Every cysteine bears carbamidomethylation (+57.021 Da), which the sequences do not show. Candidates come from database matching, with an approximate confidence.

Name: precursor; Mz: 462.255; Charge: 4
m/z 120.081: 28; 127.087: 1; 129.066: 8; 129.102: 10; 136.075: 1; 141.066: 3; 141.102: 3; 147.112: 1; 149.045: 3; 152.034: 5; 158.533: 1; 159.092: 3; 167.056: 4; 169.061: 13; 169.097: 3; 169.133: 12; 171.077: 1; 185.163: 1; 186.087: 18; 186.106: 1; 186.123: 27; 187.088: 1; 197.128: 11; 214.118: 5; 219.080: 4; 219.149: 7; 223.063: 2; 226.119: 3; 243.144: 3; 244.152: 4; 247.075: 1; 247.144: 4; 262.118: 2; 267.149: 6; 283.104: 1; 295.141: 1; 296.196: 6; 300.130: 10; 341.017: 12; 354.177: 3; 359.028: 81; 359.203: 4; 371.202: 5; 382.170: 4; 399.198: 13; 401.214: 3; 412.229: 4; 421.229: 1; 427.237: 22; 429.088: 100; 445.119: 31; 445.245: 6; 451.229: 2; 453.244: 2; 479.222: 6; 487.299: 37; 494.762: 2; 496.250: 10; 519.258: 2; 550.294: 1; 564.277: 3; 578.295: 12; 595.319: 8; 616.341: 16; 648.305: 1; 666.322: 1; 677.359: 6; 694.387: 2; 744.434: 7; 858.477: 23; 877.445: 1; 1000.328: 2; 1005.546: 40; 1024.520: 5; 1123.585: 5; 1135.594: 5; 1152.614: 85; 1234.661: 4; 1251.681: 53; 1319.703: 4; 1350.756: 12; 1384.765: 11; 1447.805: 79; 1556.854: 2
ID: GQNVPVVFFNKEPSRK, very high
Modifications: none | Explained intensity: 62% | Bonds covered: 12 of 15 | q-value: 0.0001 | Protein match: D-galactose/methyl-galactoside binding periplasmic protein MglB (mglB, P0AEE5) | Residues: 105-120 | Taxon: Escherichia coli
Fragment matches: y1 +K (147.112) | y4 +PSR (487.299) | y4(2+) (244.152) | y5 +E (616.341) | y6 +K (744.434) | y7 +N (858.477) | y8 +F (1005.546) | y9 +F (1152.614) | y10 +V (1251.681) | y11 +V (1350.756) | y12 +P (1447.805) | b2 +GQ (186.087) | b3 +N (300.130) | b4 +V (399.198) | b5 +P (496.250) | b6 +V (595.319) | b7 +V (694.387) | y1-H2O (129.102) | y7-NH3(2+) (421.229) | y8-NH3(2+) (494.762) | y9-NH3 (1135.594) | y10-NH3 (1234.661) | b2-NH3 (169.061) | b3-NH3 (283.104) | b4-NH3 (382.170) | b5-NH3 (479.222) | b6-NH3 (578.295) | b7-NH3 (677.359) | a4 (371.202) | int VP-CO (169.133) | int NV-CO (186.123) | int VP (197.128) | int NV (214.118) | int VF-CO (219.149) | int NK (243.144) | int VF (247.144) | int FN (262.118) | int VPV (296.196) | int FNKE (519.258) | imm(F) (120.081)

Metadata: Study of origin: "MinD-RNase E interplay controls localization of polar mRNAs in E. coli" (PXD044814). The sample was sourced from Escherichia coli. Sample details: strain: chi1488 (minicell-producing); material: minicells (cell poles); extract: anti-GFP pull-down of MS2-GFP-bound RNA, on-bead tryptic digest. Protease used: trypsin. Instrument for these spectra: Q Exactive Plus. Charge deconvolution was applied to those fragments whose charge was readable.